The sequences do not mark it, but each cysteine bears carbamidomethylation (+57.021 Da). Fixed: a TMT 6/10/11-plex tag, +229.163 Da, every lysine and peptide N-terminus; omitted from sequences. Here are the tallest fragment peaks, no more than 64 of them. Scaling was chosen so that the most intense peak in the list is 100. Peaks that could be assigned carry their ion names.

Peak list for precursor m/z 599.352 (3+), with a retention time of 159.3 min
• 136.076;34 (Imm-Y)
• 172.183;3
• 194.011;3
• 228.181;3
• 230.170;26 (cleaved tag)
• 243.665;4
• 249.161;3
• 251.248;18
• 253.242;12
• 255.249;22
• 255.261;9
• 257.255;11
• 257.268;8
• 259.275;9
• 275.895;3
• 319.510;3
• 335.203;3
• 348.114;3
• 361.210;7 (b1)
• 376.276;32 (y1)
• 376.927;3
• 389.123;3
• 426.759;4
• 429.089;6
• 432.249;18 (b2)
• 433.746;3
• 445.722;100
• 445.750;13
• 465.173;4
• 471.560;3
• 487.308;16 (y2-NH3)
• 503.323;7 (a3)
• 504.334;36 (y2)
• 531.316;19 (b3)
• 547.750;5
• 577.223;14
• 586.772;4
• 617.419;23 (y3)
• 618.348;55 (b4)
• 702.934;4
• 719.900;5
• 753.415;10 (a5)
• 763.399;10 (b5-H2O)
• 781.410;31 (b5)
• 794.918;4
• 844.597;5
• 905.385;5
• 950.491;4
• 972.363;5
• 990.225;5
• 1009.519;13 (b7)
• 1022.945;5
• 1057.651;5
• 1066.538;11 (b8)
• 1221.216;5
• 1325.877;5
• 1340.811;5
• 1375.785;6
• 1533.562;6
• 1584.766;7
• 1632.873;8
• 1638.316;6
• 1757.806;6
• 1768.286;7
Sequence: MAVSYIDGILQK (secure)
PTMs: only the fixed ones
Theoretical neutral mass: 1795.0319 Da
Backbone bonds with an ion: 10 of 11
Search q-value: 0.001
Order taken from the database: I6-D7

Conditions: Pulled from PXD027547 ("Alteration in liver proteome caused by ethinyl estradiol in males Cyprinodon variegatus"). The material is from Cyprinodon variegatus. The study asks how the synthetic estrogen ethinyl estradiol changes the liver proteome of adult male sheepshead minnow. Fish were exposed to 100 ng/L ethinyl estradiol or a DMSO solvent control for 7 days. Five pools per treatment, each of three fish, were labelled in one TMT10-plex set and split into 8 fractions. Proteolysis: trypsin. Tandem mass spectra were obtained on LTQ Orbitrap Elite.